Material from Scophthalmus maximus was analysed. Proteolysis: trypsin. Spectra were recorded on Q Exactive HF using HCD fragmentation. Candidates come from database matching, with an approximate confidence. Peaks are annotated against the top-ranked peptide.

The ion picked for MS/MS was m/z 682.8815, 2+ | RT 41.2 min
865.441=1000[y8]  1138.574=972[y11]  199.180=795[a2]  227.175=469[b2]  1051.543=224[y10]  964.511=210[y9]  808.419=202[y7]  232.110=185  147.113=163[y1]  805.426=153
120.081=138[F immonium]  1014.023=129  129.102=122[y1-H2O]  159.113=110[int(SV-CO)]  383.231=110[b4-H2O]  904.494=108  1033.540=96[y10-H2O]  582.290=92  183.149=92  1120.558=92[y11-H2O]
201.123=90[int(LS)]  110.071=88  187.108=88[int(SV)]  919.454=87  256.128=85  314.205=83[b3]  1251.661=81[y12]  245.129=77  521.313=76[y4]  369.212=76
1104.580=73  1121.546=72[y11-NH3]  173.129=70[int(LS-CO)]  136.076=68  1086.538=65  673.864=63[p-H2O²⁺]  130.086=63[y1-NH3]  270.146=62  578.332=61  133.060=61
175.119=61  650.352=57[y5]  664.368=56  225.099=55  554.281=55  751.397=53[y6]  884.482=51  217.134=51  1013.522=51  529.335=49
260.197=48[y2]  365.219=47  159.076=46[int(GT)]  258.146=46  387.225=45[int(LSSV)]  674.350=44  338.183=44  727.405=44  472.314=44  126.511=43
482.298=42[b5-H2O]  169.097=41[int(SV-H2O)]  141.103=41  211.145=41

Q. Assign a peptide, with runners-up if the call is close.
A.
1. ILSSVGGTENFLK - highly likely

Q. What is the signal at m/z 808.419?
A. Assignment for m/z 808.419: y7, i.e. the last 7 residues (GTENFLK), charge 1+.

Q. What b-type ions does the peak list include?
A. b2 and b3.

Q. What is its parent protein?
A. Uncharacterized protein (SMAX5B_007411, A0A2U9BNL9), residues 244 to 256; it is shared, with other genes numbering 1.

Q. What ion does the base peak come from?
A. m/z 865.441 is y8: the last 8 residues (GGTENFLK), charge 1+.